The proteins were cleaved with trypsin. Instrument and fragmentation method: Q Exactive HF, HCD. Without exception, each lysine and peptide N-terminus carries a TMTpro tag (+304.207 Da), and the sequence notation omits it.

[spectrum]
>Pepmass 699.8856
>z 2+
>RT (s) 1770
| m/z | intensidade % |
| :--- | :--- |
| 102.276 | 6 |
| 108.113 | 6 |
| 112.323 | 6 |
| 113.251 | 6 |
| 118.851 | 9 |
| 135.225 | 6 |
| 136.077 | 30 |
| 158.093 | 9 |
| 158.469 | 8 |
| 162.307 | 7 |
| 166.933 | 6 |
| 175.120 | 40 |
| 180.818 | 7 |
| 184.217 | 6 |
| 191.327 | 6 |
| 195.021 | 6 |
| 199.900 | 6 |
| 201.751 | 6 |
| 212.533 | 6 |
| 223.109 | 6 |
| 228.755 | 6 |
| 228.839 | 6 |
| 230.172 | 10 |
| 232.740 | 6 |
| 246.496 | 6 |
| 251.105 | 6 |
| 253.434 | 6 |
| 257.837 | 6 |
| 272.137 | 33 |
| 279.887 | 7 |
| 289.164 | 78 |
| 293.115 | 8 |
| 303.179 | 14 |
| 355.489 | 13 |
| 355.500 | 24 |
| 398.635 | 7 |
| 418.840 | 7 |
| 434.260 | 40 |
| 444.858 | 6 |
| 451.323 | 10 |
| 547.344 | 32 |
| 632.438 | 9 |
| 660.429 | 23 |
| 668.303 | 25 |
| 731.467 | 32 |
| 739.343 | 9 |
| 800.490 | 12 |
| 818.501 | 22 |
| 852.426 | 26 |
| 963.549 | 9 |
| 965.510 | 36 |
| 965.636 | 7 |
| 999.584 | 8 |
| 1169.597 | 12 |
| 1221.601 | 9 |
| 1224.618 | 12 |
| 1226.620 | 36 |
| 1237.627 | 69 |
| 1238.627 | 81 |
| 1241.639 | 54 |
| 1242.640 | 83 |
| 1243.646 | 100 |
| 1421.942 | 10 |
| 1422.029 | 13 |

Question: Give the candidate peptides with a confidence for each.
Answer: ELLASYENR (confident, 99%)

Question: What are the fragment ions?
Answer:
175.120 → y1
289.164 → y2
668.303 → y5
739.343 → y6
852.426 → y7
965.510 → y8
434.260 → b1
547.344 → b2
660.429 → b3
731.467 → b4
818.501 → b5
158.093 → y1-NH3
272.137 → y2-NH3
800.490 → b5-H2O
963.549 → b6-H2O
632.438 → a3
136.077 → immonium Y

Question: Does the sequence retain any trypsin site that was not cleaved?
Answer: No missed cleavages.